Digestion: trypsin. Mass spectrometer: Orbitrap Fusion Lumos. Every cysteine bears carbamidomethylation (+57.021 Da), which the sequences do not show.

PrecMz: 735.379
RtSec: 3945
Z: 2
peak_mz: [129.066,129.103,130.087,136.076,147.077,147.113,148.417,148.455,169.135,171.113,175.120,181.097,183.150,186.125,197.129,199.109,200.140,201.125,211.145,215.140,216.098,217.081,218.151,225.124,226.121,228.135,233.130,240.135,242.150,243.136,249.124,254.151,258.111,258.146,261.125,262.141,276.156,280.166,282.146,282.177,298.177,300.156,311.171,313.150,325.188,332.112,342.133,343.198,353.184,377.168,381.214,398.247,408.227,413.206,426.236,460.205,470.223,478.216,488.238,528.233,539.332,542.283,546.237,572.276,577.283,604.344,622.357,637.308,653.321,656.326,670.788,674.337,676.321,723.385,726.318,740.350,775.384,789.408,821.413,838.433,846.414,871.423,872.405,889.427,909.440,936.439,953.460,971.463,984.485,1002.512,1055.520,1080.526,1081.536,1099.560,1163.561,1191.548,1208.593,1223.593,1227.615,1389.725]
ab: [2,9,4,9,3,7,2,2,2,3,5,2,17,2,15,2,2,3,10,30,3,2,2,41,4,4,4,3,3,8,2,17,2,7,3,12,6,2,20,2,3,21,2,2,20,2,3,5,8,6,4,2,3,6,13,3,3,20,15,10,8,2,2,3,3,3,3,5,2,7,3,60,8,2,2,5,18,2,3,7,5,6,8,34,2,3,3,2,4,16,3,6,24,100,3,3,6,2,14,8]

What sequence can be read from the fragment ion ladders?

The precursor at m/z 735.379, charge 2+, has a neutral mass of 1468.743 Da.

y-ion series, C-terminus onward, starting at 19.018 (water plus a proton):
y1 147.113: +128.095 = K
y2 262.141: +115.028 = D
y3 377.168: +115.027 = D
y4 478.216: +101.048 = T
y5 577.283: +99.067 = V
y6 674.337: +97.054 = P
y7 775.384: +101.047 = T
y8 889.427: +114.043 = N
y9 1002.512: +113.085 = L/I
y10 1099.560: +97.048 = P
y? 1227.615: +128.055 = possibly Q, or A + G
What is left from the last y ion to MH+: 242.14 = possibly E + L/I, or K + N

b series, read from the N-terminus, beginning at a proton (1.007):
b2 243.136: +242.129 = possibly E + L/I, or K + N
b3 300.156: +57.020 = G

Between the cleavages of b 300.156 and y 1099.560, by the precursor mass: 71.04 = A

These singly charged ions give only part of the sequence: {242.129}GAPLNTPVTDDK. L stands for leucine or isoleucine, which have the same mass.

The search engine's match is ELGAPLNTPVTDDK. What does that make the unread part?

242.129 = EL (calculated 242.127)
Whole peptide: calculated 1468.741 Da, measured 1468.743.

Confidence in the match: 0.99
Fragment ions:
1099.560 → y10
674.337 → y6
225.124 → b2-H2O
889.427 → y8
215.140 → a2
300.156 → b3
325.188 → int(PLN)
282.146 → b3-H2O
478.216 → y4
775.384 → y7
183.150 → int(PL-CO)
1002.512 → y9
197.129 → int(PV)
1227.615 → y12
426.236 → int(PLNT)
262.141 → y2
211.145 → int(PL)
528.233 → int(PVTDD)
129.103 → y1-H2O
243.136 → b2
872.405 → y8-NH3
353.184 → b4-H2O
147.113 → y1
656.326 → y6-H2O
871.423 → y8-H2O
413.206 → int(PVTD)
377.168 → y3
228.135 → int(LN)
226.121 → int(GAP)
130.087 → y1-NH3
242.150 → int(LGA)
577.283 → y5
216.098 → int(NT)
201.125 → int(VT)
622.357 → int(PLNTPV)
298.177 → int(TPV)
460.205 → y4-H2O
171.113 → int(LG)
313.150 → int(NTP)
200.140 → int(LN-CO)
129.066 → int(GA)
181.097 → int(TP-H2O)
169.135 → int(PV-CO)
280.166 → int(TPV-H2O)
199.109 → int(TP)
217.081 → int(TD)
332.112 → int(TDD)